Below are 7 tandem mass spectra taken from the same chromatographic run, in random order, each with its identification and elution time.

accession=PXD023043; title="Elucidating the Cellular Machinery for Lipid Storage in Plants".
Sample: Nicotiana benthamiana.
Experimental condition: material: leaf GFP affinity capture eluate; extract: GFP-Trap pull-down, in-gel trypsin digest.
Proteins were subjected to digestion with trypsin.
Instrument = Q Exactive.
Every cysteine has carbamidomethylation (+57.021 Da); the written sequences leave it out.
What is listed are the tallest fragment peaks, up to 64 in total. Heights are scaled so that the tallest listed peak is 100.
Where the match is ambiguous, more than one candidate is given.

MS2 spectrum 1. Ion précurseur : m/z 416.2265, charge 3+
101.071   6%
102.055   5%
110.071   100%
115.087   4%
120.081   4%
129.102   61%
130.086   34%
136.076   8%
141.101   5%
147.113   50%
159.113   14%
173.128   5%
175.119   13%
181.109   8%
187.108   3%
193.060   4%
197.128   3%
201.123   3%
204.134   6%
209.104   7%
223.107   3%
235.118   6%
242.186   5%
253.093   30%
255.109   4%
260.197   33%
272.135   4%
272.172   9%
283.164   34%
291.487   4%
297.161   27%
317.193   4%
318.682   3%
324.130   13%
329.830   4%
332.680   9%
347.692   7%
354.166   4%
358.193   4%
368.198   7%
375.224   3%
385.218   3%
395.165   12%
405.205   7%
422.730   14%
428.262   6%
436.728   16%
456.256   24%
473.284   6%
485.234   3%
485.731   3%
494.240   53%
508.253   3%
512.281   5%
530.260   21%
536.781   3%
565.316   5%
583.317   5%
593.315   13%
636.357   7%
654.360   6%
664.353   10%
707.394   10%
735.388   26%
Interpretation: DRLAHAAHDIK (very strong)
Fragment ions:
101.071   6% [unassigned]
102.055   5% [unassigned]
110.071   100% [imm H]
115.087   4% [unassigned]
120.081   4% [unassigned]
129.102   61% [y1-H2O]
130.086   34% [y1-NH3]
136.076   8% [unassigned]
141.101   5% [unassigned]
147.113   50% [y1]
159.113   14% [unassigned]
173.128   5% [unassigned]
175.119   13% [unassigned]
181.109   8% [int AH-CO]
187.108   3% [unassigned]
193.060   4% [unassigned]
197.128   3% [unassigned]
201.123   3% [unassigned]
204.134   6% [unassigned]
209.104   7% [int AH]
223.107   3% [unassigned]
235.118   6% [unassigned]
242.186   5% [y2-H2O]
253.093   30% [int HD]
255.109   4% [b2-NH3]
260.197   33% [y2]
272.135   4% [b2]
272.172   9% [unassigned]
283.164   34% [unassigned]
291.487   4% [unassigned]
297.161   27% [b5^2]
317.193   4% [unassigned]
318.682   3% [unassigned]
324.130   13% [int AHD]
329.830   4% [unassigned]
332.680   9% [b6^2]
347.692   7% [unassigned]
354.166   4% [unassigned]
358.193   4% [y3-NH3]
368.198   7% [b7^2]
375.224   3% [y3]
385.218   3% [b3]
395.165   12% [int AAHD]
405.205   7% [unassigned]
422.730   14% [unassigned]
428.262   6% [a4]
436.728   16% [b8^2]
456.256   24% [b4]
473.284   6% [unassigned]
485.234   3% [b9-H2O^2]
485.731   3% [b9-NH3^2]
494.240   53% [b9^2]
508.253   3% [unassigned]
512.281   5% [y4]
530.260   21% [unassigned]
536.781   3% [unassigned]
565.316   5% [a5]
583.317   5% [y5]
593.315   13% [b5]
636.357   7% [a6]
654.360   6% [y6]
664.353   10% [b6]
707.394   10% [a7]
735.388   26% [b7]
Retention time: 13.3 min

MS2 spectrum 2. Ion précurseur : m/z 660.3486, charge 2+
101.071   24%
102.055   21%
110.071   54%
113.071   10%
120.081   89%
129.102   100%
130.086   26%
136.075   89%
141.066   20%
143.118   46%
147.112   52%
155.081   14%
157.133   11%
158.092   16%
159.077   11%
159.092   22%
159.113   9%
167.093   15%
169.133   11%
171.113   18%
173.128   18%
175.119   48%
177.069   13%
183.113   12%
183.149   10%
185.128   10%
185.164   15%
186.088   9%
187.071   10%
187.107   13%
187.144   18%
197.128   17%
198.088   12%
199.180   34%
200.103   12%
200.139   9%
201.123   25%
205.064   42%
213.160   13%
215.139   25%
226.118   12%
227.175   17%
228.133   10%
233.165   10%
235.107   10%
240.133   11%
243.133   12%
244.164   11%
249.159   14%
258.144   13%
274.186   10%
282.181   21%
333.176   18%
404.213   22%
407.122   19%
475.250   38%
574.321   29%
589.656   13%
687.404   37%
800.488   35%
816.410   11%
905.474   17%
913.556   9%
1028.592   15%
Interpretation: M(ox)GSDLLLVAAGEK (very strong)
Fragment ions:
101.071   24% [unassigned]
102.055   21% [imm E]
110.071   54% [unassigned]
113.071   10% [unassigned]
120.081   89% [unassigned]
129.102   100% [y1-H2O]
130.086   26% [y1-NH3]
136.075   89% [unassigned]
141.066   20% [b2-CH4SO]
143.118   46% [unassigned]
147.112   52% [y1]
155.081   14% [unassigned]
157.133   11% [unassigned]
158.092   16% [unassigned]
159.077   11% [unassigned]
159.092   22% [unassigned]
159.113   9% [unassigned]
167.093   15% [unassigned]
169.133   11% [unassigned]
171.113   18% [unassigned]
173.128   18% [unassigned]
175.119   48% [unassigned]
177.069   13% [a2]
183.113   12% [unassigned]
183.149   10% [unassigned]
185.128   10% [unassigned]
185.164   15% [unassigned]
186.088   9% [unassigned]
187.071   10% [unassigned]
187.107   13% [unassigned]
187.144   18% [unassigned]
197.128   17% [unassigned]
198.088   12% [unassigned]
199.180   34% [unassigned]
200.103   12% [int AAG]
200.139   9% [unassigned]
201.123   25% [unassigned]
205.064   42% [b2]
213.160   13% [unassigned]
215.139   25% [unassigned]
226.118   12% [unassigned]
227.175   17% [unassigned]
228.133   10% [unassigned]
233.165   10% [unassigned]
235.107   10% [unassigned]
240.133   11% [unassigned]
243.133   12% [unassigned]
244.164   11% [unassigned]
249.159   14% [unassigned]
258.144   13% [y2-H2O]
274.186   10% [unassigned]
282.181   21% [unassigned]
333.176   18% [y3]
404.213   22% [y4]
407.122   19% [b4]
475.250   38% [y5]
574.321   29% [y6]
589.656   13% [unassigned]
687.404   37% [y7]
800.488   35% [y8]
816.410   11% [unassigned]
905.474   17% [unassigned]
913.556   9% [unassigned]
1028.592   15% [y10]
Retention time: 39.4 min

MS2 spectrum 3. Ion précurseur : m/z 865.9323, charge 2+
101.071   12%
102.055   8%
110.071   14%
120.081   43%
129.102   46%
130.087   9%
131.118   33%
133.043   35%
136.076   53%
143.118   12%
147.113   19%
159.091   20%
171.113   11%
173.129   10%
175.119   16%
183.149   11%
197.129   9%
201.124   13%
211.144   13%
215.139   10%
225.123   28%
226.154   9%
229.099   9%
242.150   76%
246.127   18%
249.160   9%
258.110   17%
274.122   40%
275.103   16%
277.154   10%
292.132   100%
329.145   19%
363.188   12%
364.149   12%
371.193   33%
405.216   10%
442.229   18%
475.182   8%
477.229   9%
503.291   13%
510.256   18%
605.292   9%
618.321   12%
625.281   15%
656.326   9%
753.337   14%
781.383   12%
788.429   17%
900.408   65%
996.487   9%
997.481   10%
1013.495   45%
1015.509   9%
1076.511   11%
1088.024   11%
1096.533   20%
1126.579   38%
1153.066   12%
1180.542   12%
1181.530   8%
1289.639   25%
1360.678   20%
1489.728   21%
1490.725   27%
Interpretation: IQEAYLIFQDFSEK (very strong)
Fragment ions:
101.071   12% [imm Q]
102.055   8% [imm E]
110.071   14% [unassigned]
120.081   43% [imm F]
129.102   46% [y1-H2O]
130.087   9% [y1-NH3]
131.118   33% [unassigned]
133.043   35% [unassigned]
136.076   53% [imm Y]
143.118   12% [unassigned]
147.113   19% [y1]
159.091   20% [unassigned]
171.113   11% [unassigned]
173.129   10% [unassigned]
175.119   16% [unassigned]
183.149   11% [unassigned]
197.129   9% [unassigned]
201.124   13% [unassigned]
211.144   13% [unassigned]
215.139   10% [unassigned]
225.123   28% [b2-NH3]
226.154   9% [unassigned]
229.099   9% [unassigned]
242.150   76% [b2]
246.127   18% [unassigned]
249.160   9% [int YL-CO]
258.110   17% [int QE]
274.122   40% [unassigned]
275.103   16% [unassigned]
277.154   10% [int YL]
292.132   100% [unassigned]
329.145   19% [int QEA]
363.188   12% [y3]
364.149   12% [int EAY]
371.193   33% [b3]
405.216   10% [unassigned]
442.229   18% [b4]
475.182   8% [unassigned]
477.229   9% [unassigned]
503.291   13% [unassigned]
510.256   18% [y4]
605.292   9% [b5]
618.321   12% [unassigned]
625.281   15% [y5]
656.326   9% [unassigned]
753.337   14% [y6]
781.383   12% [unassigned]
788.429   17% [unassigned]
900.408   65% [y7]
996.487   9% [unassigned]
997.481   10% [unassigned]
1013.495   45% [y8]
1015.509   9% [unassigned]
1076.511   11% [unassigned]
1088.024   11% [unassigned]
1096.533   20% [unassigned]
1126.579   38% [y9]
1153.066   12% [unassigned]
1180.542   12% [unassigned]
1181.530   8% [unassigned]
1289.639   25% [y10]
1360.678   20% [y11]
1489.728   21% [y12]
1490.725   27% [y12 13C]
Retention time: 53.4 min

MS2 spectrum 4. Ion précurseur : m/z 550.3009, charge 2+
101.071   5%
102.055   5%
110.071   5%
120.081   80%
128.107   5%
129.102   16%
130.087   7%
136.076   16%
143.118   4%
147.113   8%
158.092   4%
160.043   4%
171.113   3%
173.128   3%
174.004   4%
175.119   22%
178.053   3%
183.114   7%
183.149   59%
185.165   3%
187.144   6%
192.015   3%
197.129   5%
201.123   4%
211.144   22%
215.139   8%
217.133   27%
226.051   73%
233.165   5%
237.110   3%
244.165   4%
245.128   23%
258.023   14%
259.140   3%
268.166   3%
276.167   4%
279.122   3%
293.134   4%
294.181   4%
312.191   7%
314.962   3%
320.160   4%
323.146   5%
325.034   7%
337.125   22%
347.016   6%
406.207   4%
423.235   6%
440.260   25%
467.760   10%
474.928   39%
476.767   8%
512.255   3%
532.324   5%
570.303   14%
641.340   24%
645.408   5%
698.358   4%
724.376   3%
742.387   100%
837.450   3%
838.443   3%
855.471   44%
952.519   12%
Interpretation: FPITAFFTR (very strong)
Fragment ions:
101.071   5% [unassigned]
102.055   5% [unassigned]
110.071   5% [unassigned]
120.081   80% [imm F]
128.107   5% [unassigned]
129.102   16% [unassigned]
130.087   7% [unassigned]
136.076   16% [unassigned]
143.118   4% [unassigned]
147.113   8% [unassigned]
158.092   4% [y1-NH3]
160.043   4% [unassigned]
171.113   3% [unassigned]
173.128   3% [unassigned]
174.004   4% [unassigned]
175.119   22% [y1]
178.053   3% [unassigned]
183.114   7% [unassigned]
183.149   59% [int PI-CO]
185.165   3% [unassigned]
187.144   6% [int IT-CO]
192.015   3% [unassigned]
197.129   5% [int IT-H2O]
201.123   4% [unassigned]
211.144   22% [int PI]
215.139   8% [int IT]
217.133   27% [a2]
226.051   73% [unassigned]
233.165   5% [unassigned]
237.110   3% [unassigned]
244.165   4% [unassigned]
245.128   23% [b2]
258.023   14% [unassigned]
259.140   3% [y2-NH3]
268.166   3% [unassigned]
276.167   4% [y2]
279.122   3% [unassigned]
293.134   4% [unassigned]
294.181   4% [int PIT-H2O]
312.191   7% [int PIT]
314.962   3% [unassigned]
320.160   4% [int TAF]
323.146   5% [unassigned]
325.034   7% [unassigned]
337.125   22% [unassigned]
347.016   6% [unassigned]
406.207   4% [y3-NH3]
423.235   6% [y3]
440.260   25% [unassigned]
467.760   10% [y8-H2O^2]
474.928   39% [unassigned]
476.767   8% [y8^2]
512.255   3% [unassigned]
532.324   5% [unassigned]
570.303   14% [y4]
641.340   24% [y5]
645.408   5% [unassigned]
698.358   4% [unassigned]
724.376   3% [y6-H2O]
742.387   100% [y6]
837.450   3% [unassigned]
838.443   3% [y7-NH3]
855.471   44% [y7]
952.519   12% [y8]
Retention time: 50.8 min

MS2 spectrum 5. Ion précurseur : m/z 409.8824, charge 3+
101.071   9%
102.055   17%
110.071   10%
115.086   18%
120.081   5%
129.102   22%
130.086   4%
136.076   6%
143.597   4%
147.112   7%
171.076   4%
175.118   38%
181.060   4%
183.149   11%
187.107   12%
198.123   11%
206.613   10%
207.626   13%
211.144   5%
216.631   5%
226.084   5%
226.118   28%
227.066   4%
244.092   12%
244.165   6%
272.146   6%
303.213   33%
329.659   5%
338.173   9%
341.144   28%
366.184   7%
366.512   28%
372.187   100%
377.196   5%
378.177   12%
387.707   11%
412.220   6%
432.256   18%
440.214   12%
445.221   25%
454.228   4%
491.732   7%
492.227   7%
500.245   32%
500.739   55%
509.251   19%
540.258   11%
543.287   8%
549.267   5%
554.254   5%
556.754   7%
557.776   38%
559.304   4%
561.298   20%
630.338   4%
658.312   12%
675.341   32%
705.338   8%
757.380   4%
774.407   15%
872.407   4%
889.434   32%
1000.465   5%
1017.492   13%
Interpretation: LPQDVNEEKR (very strong)
Fragment ions:
101.071   9% [imm Q]
102.055   17% [imm E]
110.071   10% [unassigned]
115.086   18% [unassigned]
120.081   5% [unassigned]
129.102   22% [unassigned]
130.086   4% [unassigned]
136.076   6% [unassigned]
143.597   4% [y2-NH3^2]
147.112   7% [unassigned]
171.076   4% [unassigned]
175.118   38% [y1]
181.060   4% [unassigned]
183.149   11% [a2]
187.107   12% [unassigned]
198.123   11% [int PQ-CO]
206.613   10% [unassigned]
207.626   13% [y3-H2O^2]
211.144   5% [b2]
216.631   5% [y3^2]
226.084   5% [unassigned]
226.118   28% [int PQ]
227.066   4% [unassigned]
244.092   12% [int QD]
244.165   6% [unassigned]
272.146   6% [y4-H2O^2]
303.213   33% [y2]
329.659   5% [y5-NH3^2]
338.173   9% [y5^2]
341.144   28% [int PQD]
366.184   7% [unassigned]
366.512   28% [unassigned]
372.187   100% [y9^3]
377.196   5% [unassigned]
378.177   12% [unassigned]
387.707   11% [y6^2]
412.220   6% [unassigned]
432.256   18% [y3]
440.214   12% [int PQDV]
445.221   25% [y7^2]
454.228   4% [b4]
491.732   7% [unassigned]
492.227   7% [unassigned]
500.245   32% [y8-H2O^2]
500.739   55% [y8-NH3^2]
509.251   19% [y8^2]
540.258   11% [unassigned]
543.287   8% [y4-H2O]
549.267   5% [y9-NH3^2]
554.254   5% [int PQDVN]
556.754   7% [unassigned]
557.776   38% [y9^2]
559.304   4% [unassigned]
561.298   20% [y4]
630.338   4% [unassigned]
658.312   12% [y5-NH3]
675.341   32% [y5]
705.338   8% [unassigned]
757.380   4% [y6-NH3]
774.407   15% [y6]
872.407   4% [y7-NH3]
889.434   32% [y7]
1000.465   5% [y8-NH3]
1017.492   13% [y8]
Retention time: 14.1 min

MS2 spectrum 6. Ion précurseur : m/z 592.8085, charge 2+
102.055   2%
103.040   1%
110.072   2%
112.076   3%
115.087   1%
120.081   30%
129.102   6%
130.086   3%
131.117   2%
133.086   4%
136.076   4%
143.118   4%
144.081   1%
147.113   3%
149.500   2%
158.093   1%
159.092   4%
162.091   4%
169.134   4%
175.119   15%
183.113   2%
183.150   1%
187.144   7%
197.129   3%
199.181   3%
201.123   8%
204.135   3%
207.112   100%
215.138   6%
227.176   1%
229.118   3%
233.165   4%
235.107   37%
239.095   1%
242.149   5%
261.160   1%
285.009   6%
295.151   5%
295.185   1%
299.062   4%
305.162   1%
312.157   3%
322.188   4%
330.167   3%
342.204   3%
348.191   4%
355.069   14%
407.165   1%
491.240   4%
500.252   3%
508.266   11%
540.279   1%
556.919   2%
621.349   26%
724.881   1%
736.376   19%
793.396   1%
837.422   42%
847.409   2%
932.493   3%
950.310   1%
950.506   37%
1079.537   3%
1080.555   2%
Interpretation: SFLTDIWFR (very strong)
Fragment ions:
102.055   2% [unassigned]
103.040   1% [unassigned]
110.072   2% [unassigned]
112.076   3% [unassigned]
115.087   1% [unassigned]
120.081   30% [imm F]
129.102   6% [unassigned]
130.086   3% [unassigned]
131.117   2% [unassigned]
133.086   4% [unassigned]
136.076   4% [unassigned]
143.118   4% [unassigned]
144.081   1% [unassigned]
147.113   3% [unassigned]
149.500   2% [unassigned]
158.093   1% [y1-NH3]
159.092   4% [imm W]
162.091   4% [unassigned]
169.134   4% [unassigned]
175.119   15% [y1]
183.113   2% [unassigned]
183.150   1% [unassigned]
187.144   7% [int LT-CO]
197.129   3% [int LT-H2O]
199.181   3% [unassigned]
201.123   8% [int DI-CO]
204.135   3% [unassigned]
207.112   100% [a2]
215.138   6% [int LT]
227.176   1% [unassigned]
229.118   3% [int DI]
233.165   4% [int FL-CO]
235.107   37% [b2]
239.095   1% [unassigned]
242.149   5% [unassigned]
261.160   1% [int FL]
285.009   6% [unassigned]
295.151   5% [unassigned]
295.185   1% [unassigned]
299.062   4% [unassigned]
305.162   1% [y2-NH3]
312.157   3% [int LTD-H2O]
322.188   4% [y2]
330.167   3% [int LTD]
342.204   3% [unassigned]
348.191   4% [b3]
355.069   14% [unassigned]
407.165   1% [unassigned]
491.240   4% [y3-NH3]
500.252   3% [unassigned]
508.266   11% [y3]
540.279   1% [unassigned]
556.919   2% [unassigned]
621.349   26% [y4]
724.881   1% [unassigned]
736.376   19% [y5]
793.396   1% [unassigned]
837.422   42% [y6]
847.409   2% [unassigned]
932.493   3% [y7-H2O]
950.310   1% [unassigned]
950.506   37% [y7]
1079.537   3% [unassigned]
1080.555   2% [y8-NH3]
Retention time: 58.3 min

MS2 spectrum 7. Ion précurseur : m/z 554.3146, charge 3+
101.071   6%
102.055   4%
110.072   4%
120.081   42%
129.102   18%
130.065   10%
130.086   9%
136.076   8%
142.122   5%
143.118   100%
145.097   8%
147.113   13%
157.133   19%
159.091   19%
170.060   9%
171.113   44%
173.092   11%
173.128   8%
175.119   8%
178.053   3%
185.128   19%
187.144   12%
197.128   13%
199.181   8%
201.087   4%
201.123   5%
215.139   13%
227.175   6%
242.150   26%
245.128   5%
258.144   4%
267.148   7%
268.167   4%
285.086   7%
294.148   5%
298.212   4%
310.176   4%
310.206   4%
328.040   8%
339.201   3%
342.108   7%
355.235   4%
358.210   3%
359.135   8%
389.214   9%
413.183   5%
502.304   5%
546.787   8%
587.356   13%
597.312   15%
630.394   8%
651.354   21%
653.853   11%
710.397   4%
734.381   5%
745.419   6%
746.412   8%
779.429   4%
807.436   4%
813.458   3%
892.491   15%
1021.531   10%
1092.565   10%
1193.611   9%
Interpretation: GIALLTAEFDKINQK (very strong)
Fragment ions:
101.071   6% [imm Q]
102.055   4% [imm E]
110.072   4% [unassigned]
120.081   42% [imm F]
129.102   18% [y1-H2O]
130.065   10% [unassigned]
130.086   9% [y1-NH3]
136.076   8% [unassigned]
142.122   5% [unassigned]
143.118   100% [a2]
145.097   8% [int TA-CO]
147.113   13% [y1]
157.133   19% [int IA-CO]
159.091   19% [unassigned]
170.060   9% [unassigned]
171.113   44% [b2]
173.092   11% [int TA]
173.128   8% [unassigned]
175.119   8% [unassigned]
178.053   3% [unassigned]
185.128   19% [int IA]
187.144   12% [int LT-CO]
197.128   13% [int LT-H2O]
199.181   8% [int LL-CO]
201.087   4% [int AE]
201.123   5% [unassigned]
215.139   13% [int LT]
227.175   6% [int LL]
242.150   26% [b3]
245.128   5% [unassigned]
258.144   4% [y2-NH3]
267.148   7% [unassigned]
268.167   4% [unassigned]
285.086   7% [unassigned]
294.148   5% [unassigned]
298.212   4% [int IAL]
310.176   4% [unassigned]
310.206   4% [unassigned]
328.040   8% [unassigned]
339.201   3% [unassigned]
342.108   7% [unassigned]
355.235   4% [b4]
358.210   3% [unassigned]
359.135   8% [unassigned]
389.214   9% [y3]
413.183   5% [unassigned]
502.304   5% [unassigned]
546.787   8% [y9^2]
587.356   13% [unassigned]
597.312   15% [y10^2]
630.394   8% [y5]
651.354   21% [unassigned]
653.853   11% [y11^2]
710.397   4% [y12^2]
734.381   5% [unassigned]
745.419   6% [y6]
746.412   8% [unassigned]
779.429   4% [unassigned]
807.436   4% [unassigned]
813.458   3% [unassigned]
892.491   15% [y7]
1021.531   10% [y8]
1092.565   10% [y9]
1193.611   9% [y10]
Retention time: 45.4 min